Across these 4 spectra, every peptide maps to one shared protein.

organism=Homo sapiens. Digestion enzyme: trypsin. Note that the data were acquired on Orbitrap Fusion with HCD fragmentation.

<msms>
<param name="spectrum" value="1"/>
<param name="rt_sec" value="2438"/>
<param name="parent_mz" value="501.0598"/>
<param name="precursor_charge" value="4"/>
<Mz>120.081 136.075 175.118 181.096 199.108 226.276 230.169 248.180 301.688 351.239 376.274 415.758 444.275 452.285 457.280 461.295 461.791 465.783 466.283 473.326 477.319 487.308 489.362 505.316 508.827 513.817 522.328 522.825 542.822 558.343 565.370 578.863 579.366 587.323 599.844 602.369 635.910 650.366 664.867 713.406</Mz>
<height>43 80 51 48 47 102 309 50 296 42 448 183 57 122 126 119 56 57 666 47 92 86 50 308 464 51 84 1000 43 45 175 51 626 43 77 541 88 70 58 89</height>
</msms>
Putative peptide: [+229.1629]-NK[+229.1629]ETLIIEPEK[+229.1629] - confident
Identified fragments:
intact tag: 230.169
y3^2: 301.688
b2^2: 351.239
y1: 376.274
b3^2: 415.758
b4-H2O^2: 457.280
b4^2: 466.283
y2-H2O: 487.308
y2: 505.316
b5-H2O^2: 513.817
b5^2: 522.825
b6^2: 579.366
y3: 602.369
b7^2: 635.910
y4-H2O: 713.406

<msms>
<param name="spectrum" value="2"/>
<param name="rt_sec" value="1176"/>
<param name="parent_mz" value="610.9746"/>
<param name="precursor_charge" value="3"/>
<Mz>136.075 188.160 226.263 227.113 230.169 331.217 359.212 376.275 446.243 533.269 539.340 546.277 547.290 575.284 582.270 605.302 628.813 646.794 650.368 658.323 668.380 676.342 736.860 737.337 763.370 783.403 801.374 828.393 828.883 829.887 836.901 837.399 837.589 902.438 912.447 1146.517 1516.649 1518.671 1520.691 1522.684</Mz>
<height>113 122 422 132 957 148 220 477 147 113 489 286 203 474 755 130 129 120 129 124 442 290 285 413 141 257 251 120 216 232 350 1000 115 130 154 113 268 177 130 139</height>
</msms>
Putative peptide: [+229.1629]-ESETSREDEYK[+229.1629] - confident
Identified fragments:
Y immonium: 136.075
intact tag: 230.169
a1: 331.217
b1: 359.212
y1: 376.275
b2: 446.243
y2: 539.340
a3: 547.290
b3: 575.284
b8^2: 582.270
precursor-NH3^3: 605.302
y8^2: 628.813
b9^2: 646.794
y3-H2O: 650.368
b4-H2O: 658.323
y3: 668.380
b4: 676.342
y10^2: 736.860
b5: 763.370
y4: 783.403
b6-NH3: 902.438
y5: 912.447
b8-NH3: 1146.517

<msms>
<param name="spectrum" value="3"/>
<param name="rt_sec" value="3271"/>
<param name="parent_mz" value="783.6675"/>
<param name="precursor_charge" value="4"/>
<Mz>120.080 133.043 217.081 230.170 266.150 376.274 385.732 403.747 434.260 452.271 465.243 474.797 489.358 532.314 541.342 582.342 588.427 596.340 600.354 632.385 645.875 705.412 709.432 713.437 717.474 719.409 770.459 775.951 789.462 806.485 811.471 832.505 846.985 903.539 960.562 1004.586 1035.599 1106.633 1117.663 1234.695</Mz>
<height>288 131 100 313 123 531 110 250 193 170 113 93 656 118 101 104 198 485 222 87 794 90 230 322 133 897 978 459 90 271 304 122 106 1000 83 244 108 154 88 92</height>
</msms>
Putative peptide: [+229.1629]-VK[+229.1629]FDDGAVFLAAC[+57.0215]SSGDTDEVLK[+229.1629] - confident
Identified fragments:
F immonium: 120.080
C(cam) immonium: 133.043
internal-DT: 217.081
intact tag: 230.170
y1: 376.274
b4^2: 474.797
y2: 489.358
b5^2: 532.314
y3: 588.427
b7^2: 596.340
b8^2: 645.875
y4: 717.474
b9^2: 719.409
b10^2: 775.951
b11^2: 811.471
b12^2: 846.985

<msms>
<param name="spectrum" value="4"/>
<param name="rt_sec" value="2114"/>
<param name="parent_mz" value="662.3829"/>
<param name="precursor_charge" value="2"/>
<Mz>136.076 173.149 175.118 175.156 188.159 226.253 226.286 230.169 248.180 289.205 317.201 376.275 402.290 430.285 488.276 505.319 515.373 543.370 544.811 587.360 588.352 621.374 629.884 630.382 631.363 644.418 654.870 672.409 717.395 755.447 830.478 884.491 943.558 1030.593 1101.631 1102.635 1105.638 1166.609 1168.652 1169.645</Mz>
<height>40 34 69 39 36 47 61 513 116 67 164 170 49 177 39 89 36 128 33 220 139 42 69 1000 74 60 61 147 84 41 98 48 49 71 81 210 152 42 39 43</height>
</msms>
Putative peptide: [+229.1629]-SLLEM[+15.9949]EK[+229.1629] - confident
Identified fragments:
intact tag: 230.169
a1: 289.205
b1: 317.201
y1: 376.275
a2: 402.290
b2: 430.285
y2: 505.319
a3: 515.373
b3: 543.370
y3-CH4SO: 588.352
precursor-CH4SO^2: 630.382
a4: 644.418
b4: 672.409
y4-CH4SO: 717.395
b5-CH4SO: 755.447
y5-CH4SO: 830.478
b6-CH4SO: 884.491
y6-CH4SO: 943.558

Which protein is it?
Protein phosphatase 1 regulatory subunit 12A (PPP1R12A, O14974).

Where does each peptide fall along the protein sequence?
VKFDDGAVFLAACSSGDTDEVLK (36-58), NKETLIIEPEK (319-329), ESETSREDEYK (745-755), SLLEMEK (978-984).

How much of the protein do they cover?
5% of the protein: 52 of 1030 residues.